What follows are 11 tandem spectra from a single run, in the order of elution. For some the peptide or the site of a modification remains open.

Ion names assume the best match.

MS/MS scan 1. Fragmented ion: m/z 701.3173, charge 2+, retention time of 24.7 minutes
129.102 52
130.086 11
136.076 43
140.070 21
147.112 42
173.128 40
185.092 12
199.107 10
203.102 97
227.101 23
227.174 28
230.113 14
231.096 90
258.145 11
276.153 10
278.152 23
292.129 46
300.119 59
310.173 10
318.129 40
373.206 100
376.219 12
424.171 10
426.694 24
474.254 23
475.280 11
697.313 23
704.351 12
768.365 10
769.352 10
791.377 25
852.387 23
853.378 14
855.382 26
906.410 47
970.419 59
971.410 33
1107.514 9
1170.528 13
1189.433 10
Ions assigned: 147.112 -> y1, 376.219 -> y3, 697.313 -> y6, 768.365 -> y7, 855.382 -> y8, 970.419 -> y9, 1170.528 -> y11, 231.096 -> b2, 318.129 -> b3, 129.102 -> y1-H2O, 130.086 -> y1-NH3, 258.145 -> y2-NH3, 704.351 -> y7-CH4SO, 906.410 -> y9-CH4SO, 300.119 -> b3-H2O, 203.102 -> a2, 230.113 -> internal TQ
Peptide call: TESIDSASSM[Oxidation]TQK isolated at M+1, confident, 99%

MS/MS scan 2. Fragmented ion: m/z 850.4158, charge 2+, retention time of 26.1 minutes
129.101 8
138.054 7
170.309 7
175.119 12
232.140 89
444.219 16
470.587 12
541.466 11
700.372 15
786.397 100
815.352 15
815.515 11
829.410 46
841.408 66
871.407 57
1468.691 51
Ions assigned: 175.119 -> y1, 232.140 -> y2, 444.219 -> y4, 700.372 -> y6, 829.410 -> y7, 871.407 -> b7, 1468.691 -> b12, 841.408 -> precursor-H2O++
Peptide call: EVLREEDEKQPN[Deamidated]GR, fairly confident, 90%

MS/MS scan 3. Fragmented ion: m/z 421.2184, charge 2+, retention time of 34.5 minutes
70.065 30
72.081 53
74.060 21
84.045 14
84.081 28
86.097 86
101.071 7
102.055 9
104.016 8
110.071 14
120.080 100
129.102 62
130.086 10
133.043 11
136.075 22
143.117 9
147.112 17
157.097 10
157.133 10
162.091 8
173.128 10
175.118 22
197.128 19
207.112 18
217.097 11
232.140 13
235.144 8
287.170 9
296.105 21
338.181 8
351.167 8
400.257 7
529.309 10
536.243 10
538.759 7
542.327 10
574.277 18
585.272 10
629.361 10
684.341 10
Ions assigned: 147.112 -> y1, 351.167 -> y3, 129.102 -> y1-H2O, 130.086 -> y1-NH3, 287.170 -> y3-CH4SO, 400.257 -> y4-CH4SO, 542.327 -> y6-CH4SO, 629.361 -> y7-CH4SO, 338.181 -> y7-H2O++, 217.097 -> b2-H2O, 207.112 -> a2, 84.081 -> Imm-K-NH3, 86.097 -> Imm-L/I, 120.080 -> Imm-F
Peptide call: FSAAIGM[Oxidation]K isolated at M+1, doubtful, 30%

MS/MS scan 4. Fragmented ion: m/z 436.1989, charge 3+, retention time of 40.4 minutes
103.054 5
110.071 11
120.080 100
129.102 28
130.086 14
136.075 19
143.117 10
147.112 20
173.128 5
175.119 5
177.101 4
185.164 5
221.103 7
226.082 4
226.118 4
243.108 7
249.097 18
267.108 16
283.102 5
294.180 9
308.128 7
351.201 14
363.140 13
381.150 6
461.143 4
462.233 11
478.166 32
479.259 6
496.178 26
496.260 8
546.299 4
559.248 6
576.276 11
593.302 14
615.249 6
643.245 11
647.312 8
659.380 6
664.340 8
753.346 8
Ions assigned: none
Peptide call: no peptide assigned

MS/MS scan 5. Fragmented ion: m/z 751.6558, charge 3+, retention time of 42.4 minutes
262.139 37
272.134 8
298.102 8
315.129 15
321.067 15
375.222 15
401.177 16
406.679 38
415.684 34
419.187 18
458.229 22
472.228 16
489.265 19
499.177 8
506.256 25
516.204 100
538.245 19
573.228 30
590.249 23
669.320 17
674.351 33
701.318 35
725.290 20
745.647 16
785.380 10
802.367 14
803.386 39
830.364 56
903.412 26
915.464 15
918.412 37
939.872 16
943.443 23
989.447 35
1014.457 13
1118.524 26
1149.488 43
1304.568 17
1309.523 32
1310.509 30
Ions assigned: 262.139 -> y2, 375.222 -> y3, 489.265 -> y4, 674.351 -> y6, 803.386 -> y7, 918.412 -> y8, 989.447 -> y9, 1149.488 -> y10, 1309.523 -> y11, 272.134 -> b2, 401.177 -> b3, 516.204 -> b4, 573.228 -> b5, 701.318 -> b6, 830.364 -> b7, 415.684 -> b7++, 943.443 -> b8, 472.228 -> b8++, 725.290 -> b12++, 785.380 -> y7-H2O, 499.177 -> b4-NH3, 406.679 -> b7-H2O++, 802.367 -> a7, 745.647 -> precursor-NH3+++, 315.129 -> internal EGQ, 321.067 -> internal C[Carbamidomethyl]C[Carbamidomethyl]
Peptide call: RDEN[Deamidated]GKEIC[Carbamidomethyl]C[Carbamidomethyl]ADEGQNLDK isolated at M+1, fairly confident, 90%

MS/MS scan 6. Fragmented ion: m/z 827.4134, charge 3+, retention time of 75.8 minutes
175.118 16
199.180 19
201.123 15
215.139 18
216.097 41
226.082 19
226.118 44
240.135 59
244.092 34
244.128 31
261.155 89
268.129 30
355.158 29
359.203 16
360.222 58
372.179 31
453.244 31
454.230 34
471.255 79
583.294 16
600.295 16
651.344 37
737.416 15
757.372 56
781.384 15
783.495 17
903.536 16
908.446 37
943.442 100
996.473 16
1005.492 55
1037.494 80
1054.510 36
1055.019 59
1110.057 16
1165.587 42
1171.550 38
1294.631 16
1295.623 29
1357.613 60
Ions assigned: 261.155 -> y2, 360.222 -> y3, 651.344 -> y5, 908.446 -> y7, 1037.494 -> y8, 1165.587 -> y9, 583.294 -> y9++, 1294.631 -> y10, 1054.510 -> y17++, 244.092 -> b2, 471.255 -> b4, 600.295 -> b5, 996.473 -> b16++, 244.128 -> y2-NH3, 226.082 -> b2-H2O, 355.158 -> b3-NH3, 453.244 -> b4-H2O, 454.230 -> b4-NH3, 216.097 -> a2, 215.139 -> internal TL, 1055.019 -> y17++ iso1, 1295.623 -> y10 iso1
Peptide call: NEKVELEETLEKEQEYQVNK isolated at M+1, confident, 99%

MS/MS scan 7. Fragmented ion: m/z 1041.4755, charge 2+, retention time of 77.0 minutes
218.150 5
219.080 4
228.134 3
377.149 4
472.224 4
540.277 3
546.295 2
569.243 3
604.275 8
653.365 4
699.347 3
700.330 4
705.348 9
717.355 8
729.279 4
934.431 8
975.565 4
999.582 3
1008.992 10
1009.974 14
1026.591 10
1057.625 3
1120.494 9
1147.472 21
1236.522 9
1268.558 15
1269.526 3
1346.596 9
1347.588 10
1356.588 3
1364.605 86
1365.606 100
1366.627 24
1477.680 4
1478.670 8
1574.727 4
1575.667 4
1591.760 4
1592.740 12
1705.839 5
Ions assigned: 218.150 -> y2, 705.348 -> y6, 934.431 -> y8, 1120.494 -> y10, 1364.605 -> y12, 1477.680 -> y13, 1591.760 -> y14, 219.080 -> b2, 377.149 -> b4, 604.275 -> b6, 717.355 -> b7, 1346.596 -> y12-H2O, 1347.588 -> y12-NH3, 1574.727 -> y14-NH3, 472.224 -> b5-H2O, 540.277 -> b6-CH4SO, 653.365 -> b7-CH4SO, 699.347 -> b7-H2O, 700.330 -> b7-NH3, 228.134 -> internal LN, 1365.606 -> y12 iso1
Peptide call: AM[Oxidation]GTLNIPFGENDRESDAK isolated at M+1, tentative, 45%

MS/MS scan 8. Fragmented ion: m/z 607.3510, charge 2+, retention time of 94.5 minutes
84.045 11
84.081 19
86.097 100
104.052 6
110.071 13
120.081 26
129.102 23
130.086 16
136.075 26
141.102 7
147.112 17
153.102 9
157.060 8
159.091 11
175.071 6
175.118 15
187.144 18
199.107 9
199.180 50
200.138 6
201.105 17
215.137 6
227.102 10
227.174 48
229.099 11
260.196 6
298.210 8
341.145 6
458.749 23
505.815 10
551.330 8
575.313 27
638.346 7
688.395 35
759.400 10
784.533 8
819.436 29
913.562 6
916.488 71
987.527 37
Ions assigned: 147.112 -> y1, 260.196 -> y2, 784.533 -> y7, 913.562 -> y8, 505.815 -> y9++, 129.102 -> y1-H2O, 130.086 -> y1-NH3, 175.071 -> a2, 298.210 -> internal LAI, 341.145 -> internal PEN, 638.346 -> internal PENLAI, 84.045 -> Imm-E-H2O, 84.081 -> Imm-K-NH3, 86.097 -> Imm-L/I
Peptide call: SDPENLAILIK isolated at M+1, fairly confident, 85%

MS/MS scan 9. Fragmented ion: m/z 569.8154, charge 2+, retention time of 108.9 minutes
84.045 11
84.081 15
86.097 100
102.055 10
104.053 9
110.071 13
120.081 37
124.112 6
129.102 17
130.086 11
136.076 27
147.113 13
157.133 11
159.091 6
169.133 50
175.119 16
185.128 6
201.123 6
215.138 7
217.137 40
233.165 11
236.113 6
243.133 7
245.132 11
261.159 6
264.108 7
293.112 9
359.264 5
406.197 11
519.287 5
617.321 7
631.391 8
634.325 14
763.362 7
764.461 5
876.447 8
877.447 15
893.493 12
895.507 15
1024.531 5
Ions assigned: 147.113 -> y1, 359.264 -> y3, 764.461 -> y6, 893.493 -> y7, 1024.531 -> y8, 245.132 -> b2, 129.102 -> y1-H2O, 130.086 -> y1-NH3, 217.137 -> a2, 215.138 -> internal EL-CO, 243.133 -> internal EL, 293.112 -> internal YE, 406.197 -> internal ELY, 84.045 -> Imm-E-H2O, 84.081 -> Imm-K-NH3, 86.097 -> Imm-L/I, 102.055 -> Imm-E, 104.053 -> Imm-M, 136.076 -> Imm-Y
Peptide call: LMELYELVK isolated at M+1, fairly confident, 85%

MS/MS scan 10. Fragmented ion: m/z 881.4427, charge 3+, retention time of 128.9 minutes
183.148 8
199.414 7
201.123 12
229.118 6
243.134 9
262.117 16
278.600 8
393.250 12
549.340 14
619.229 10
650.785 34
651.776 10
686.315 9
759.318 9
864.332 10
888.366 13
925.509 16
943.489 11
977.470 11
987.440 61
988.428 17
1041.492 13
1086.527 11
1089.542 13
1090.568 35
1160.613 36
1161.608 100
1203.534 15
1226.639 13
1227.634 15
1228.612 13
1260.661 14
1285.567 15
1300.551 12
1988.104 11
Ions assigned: 393.250 -> y3, 549.340 -> y5, 925.509 -> y8, 1226.639 -> y11, 759.318 -> b7, 888.366 -> b8, 987.440 -> b9, 1086.527 -> b10, 1285.567 -> b12-NH3, 988.428 -> b18-H2O++, 1227.634 -> y11 iso1
Peptide call: KDESNNAEVVESLSDVYNVGVFVK isolated at M+1, fairly confident, 90%

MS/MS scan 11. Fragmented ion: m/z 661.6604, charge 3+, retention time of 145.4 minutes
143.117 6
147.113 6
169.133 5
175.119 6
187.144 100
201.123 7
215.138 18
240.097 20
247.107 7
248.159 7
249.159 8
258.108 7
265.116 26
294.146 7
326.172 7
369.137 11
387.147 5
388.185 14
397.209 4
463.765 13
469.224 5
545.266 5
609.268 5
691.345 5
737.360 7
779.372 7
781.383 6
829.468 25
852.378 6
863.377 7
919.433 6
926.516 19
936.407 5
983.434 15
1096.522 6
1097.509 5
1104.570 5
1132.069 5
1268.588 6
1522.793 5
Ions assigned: 147.113 -> y1, 294.146 -> y2, 609.268 -> y4, 737.360 -> y5, 852.378 -> y6, 983.434 -> y7, 1096.522 -> y8, 1268.588 -> y10, 691.345 -> y11++, 215.138 -> b2, 545.266 -> y4-CH4SO, 919.433 -> y7-CH4SO, 326.172 -> b3-H2O, 187.144 -> a2, 240.097 -> internal EQ-H2O, 258.108 -> internal EQ, 369.137 -> internal EQE-H2O, 387.147 -> internal EQE
Peptide call: TIEQELTALMDKWEM[Oxidation]K isolated at M+1, confident, 99%

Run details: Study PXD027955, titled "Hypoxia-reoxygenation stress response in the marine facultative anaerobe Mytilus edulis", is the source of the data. The sample was taken from Mytilus edulis. The sample: material: digestive gland mitochondria; extract: phosphoprotein enrichment; treatment: hypoxia-reoxygenation (10 min anoxia, 15 min reoxygenation). Digestion enzyme: trypsin. Measured on Q Exactive.